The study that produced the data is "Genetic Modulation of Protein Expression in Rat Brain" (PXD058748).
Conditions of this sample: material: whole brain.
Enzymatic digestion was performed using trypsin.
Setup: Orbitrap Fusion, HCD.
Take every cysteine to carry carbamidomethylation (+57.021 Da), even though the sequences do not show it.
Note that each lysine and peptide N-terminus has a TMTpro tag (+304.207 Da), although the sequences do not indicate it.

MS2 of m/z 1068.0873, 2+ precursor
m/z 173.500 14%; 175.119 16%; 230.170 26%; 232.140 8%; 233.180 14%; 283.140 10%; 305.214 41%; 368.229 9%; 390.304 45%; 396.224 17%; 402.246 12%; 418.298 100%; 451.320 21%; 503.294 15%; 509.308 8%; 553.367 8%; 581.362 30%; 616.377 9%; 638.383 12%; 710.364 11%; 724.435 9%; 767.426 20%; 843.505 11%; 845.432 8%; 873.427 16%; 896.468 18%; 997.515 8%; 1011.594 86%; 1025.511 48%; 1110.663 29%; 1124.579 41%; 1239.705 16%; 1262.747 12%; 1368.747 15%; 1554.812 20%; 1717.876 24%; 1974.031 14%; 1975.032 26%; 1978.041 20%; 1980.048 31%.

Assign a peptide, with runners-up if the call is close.
LYGEEEVPAGGIITGIGR (confidence 0.99)

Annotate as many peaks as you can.
175.119  y1
232.140  y2
283.140  internal-PAGG
305.214  intact tag
390.304  a1
396.224  internal-PAGGI
402.246  y4
418.298  b1
503.294  y5
509.308  internal-PAGGII
553.367  a2
581.362  b2
616.377  y6
638.383  b3
767.426  b4
843.505  y9
896.468  b5
997.515  a6
1011.594  y11
1025.511  b6
1110.663  y12
1124.579  b7
1239.705  y13
1368.747  y14
1554.812  y16
1717.876  y17
Looks chimeric with: SSGSSYPSLLQCLK (2+), giving y1 451.320, b5 710.364, y3 724.435, b6 873.427, y8 1262.747